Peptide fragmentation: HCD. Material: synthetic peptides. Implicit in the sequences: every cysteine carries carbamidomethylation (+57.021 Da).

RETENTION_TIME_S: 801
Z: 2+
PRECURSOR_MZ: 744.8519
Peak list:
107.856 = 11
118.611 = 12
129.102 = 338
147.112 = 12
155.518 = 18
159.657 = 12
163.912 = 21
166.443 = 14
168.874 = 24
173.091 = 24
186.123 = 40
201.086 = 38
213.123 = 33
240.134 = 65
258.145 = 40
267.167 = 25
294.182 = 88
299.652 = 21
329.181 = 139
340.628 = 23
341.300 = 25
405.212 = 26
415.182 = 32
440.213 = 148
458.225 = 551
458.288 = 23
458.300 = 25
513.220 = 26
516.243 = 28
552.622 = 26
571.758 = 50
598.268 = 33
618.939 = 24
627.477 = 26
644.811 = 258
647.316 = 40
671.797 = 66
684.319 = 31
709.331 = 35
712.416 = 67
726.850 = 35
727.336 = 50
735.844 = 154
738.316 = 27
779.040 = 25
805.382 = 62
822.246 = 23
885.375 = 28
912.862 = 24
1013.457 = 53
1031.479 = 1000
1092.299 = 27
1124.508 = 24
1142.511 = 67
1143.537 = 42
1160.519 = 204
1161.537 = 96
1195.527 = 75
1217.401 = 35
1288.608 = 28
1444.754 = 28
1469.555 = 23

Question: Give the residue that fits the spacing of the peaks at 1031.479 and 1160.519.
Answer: Gap 129.040: glutamate (E), residue mass 129.043.

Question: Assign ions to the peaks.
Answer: 147.112 y1 +K | 294.182 y2 +F | 647.316 y5 +SHE | 805.382 y7 +GT | 1031.479 y9 +PE | 516.243 y9++ | 1160.519 y10 +E | 1288.608 y11 +K | 644.811 y11++ | 709.331 y12++ +E | 201.086 b2 +AE | 329.181 b3 +K | 458.225 b4 +E | 684.319 b6 +PE | 1195.527 b11 | 598.268 b11++ | 671.797 b12++ +F | 129.102 y1-H2O | 405.212 y3-H2O | 1013.457 y9-H2O | 1142.511 y10-H2O | 571.758 y10-H2O++ | 440.213 b4-H2O | 173.091 a2 | 735.844 precursor-H2O++ | 240.134 internal-EK-H2O | 258.145 internal-EK

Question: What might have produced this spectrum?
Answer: {"AEKEPEGTSHEFK": "firm"}

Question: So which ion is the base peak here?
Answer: It is y9 at m/z 1031.479: the last 9 residues (PEGTSHEFK), charge 1+.